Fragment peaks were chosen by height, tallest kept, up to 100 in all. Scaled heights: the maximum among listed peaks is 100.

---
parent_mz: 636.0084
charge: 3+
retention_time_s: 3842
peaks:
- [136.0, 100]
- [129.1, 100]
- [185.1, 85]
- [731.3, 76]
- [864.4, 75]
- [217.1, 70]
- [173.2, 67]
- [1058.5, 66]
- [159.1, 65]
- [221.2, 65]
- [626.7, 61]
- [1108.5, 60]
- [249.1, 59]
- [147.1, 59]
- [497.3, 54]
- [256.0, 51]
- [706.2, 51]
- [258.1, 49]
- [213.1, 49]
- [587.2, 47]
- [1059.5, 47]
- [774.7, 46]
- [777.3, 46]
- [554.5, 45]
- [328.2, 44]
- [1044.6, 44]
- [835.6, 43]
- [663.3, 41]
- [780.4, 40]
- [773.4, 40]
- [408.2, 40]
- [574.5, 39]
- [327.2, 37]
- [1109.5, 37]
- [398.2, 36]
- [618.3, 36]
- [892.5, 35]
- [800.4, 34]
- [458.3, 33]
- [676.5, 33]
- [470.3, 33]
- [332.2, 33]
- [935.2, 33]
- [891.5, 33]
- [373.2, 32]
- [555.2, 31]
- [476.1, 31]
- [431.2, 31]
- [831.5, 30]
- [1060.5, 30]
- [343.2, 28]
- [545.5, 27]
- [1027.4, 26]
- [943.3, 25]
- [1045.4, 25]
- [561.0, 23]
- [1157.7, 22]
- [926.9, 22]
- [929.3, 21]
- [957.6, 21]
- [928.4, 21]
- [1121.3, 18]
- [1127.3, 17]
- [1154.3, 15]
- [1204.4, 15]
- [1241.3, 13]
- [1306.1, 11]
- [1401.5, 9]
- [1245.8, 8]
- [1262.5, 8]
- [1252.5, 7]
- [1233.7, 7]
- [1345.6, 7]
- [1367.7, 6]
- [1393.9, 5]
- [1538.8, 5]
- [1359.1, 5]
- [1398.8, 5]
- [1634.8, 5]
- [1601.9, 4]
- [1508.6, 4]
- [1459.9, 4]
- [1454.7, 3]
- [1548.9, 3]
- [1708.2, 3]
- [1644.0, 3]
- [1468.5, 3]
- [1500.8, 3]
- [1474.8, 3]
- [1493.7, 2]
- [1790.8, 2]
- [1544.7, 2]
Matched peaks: [(458.3, "y4"), (706.2, "y6"), (777.3, "y7"), (864.4, "y8"), (1108.5, "y10"), (185.1, "b2"), (327.2, "b4"), (497.3, "b6"), (256.0, "b3 or y2-H2O"), (1109.5, "y10 M+1")]
Match: LAAAVATTVPFSATM(ox)SPVR, 99%
Modified residues: oxidation on M15
Precursor mass error: +0.2 ppm
Share of listed intensity explained: 18%
Backbone bonds with an ion: 8 of 18
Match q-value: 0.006
Protein's organism: Mus musculus

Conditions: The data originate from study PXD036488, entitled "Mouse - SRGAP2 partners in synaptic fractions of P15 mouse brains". Source species: Mus musculus. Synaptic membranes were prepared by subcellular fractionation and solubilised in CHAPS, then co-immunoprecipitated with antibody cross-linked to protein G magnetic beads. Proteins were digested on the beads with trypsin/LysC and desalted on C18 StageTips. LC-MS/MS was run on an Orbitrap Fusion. The sample: strain: Swiss; material: brain synaptic membrane fraction; time: postnatal day 15; extract: co-immunoprecipitation, on-bead tryptic digest. Digestion enzyme: trypsin. Spectra were recorded on Orbitrap Fusion using HCD fragmentation. Fragment masses are of low resolution, good to about 0.5 m/z.